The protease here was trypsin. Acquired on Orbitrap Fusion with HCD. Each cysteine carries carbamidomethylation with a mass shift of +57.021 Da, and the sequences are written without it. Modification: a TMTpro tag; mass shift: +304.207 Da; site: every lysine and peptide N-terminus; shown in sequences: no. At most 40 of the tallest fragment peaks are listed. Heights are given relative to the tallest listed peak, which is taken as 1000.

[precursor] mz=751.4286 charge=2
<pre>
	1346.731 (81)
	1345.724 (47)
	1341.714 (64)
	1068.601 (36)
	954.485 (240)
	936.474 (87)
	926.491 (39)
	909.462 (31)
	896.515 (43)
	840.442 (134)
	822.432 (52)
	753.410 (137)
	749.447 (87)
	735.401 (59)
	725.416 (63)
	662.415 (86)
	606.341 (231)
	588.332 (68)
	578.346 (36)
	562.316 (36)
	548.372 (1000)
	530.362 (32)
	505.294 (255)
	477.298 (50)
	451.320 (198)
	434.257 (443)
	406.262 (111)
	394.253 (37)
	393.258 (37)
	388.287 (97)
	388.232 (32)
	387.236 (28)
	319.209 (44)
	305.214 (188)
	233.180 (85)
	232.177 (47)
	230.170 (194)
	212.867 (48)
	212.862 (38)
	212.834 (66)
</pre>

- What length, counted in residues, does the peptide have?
  The peptide is 8 residues long.

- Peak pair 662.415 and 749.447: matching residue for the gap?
  With a residue mass of 87.032, serine (S) matches the gap of 87.032.

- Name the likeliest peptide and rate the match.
  EATFSNPK
Match confidence: 99%
Close rivals: n/a

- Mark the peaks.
  305.214: cleaved tag
406.262: a1
434.257: b1
451.320: y1
477.298: a2
505.294: b2
530.362: y2-H2O
548.372: y2
578.346: a3
588.332: b3-H2O
606.341: b3
662.415: y3
725.416: a4
735.401: b4-H2O
749.447: y4
753.410: b4
822.432: b5-H2O
840.442: b5
896.515: y5
926.491: a6
936.474: b6-H2O
954.485: b6
1068.601: y7

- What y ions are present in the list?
  y1, y2, y3, y4, y5 and y7.

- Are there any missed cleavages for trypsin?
  No missed sites.

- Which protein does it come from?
  Cold shock domain-containing protein E1 (Csde1, P18395), residues 435 to 442; the same sequence is also encoded elsewhere (other genes: 1).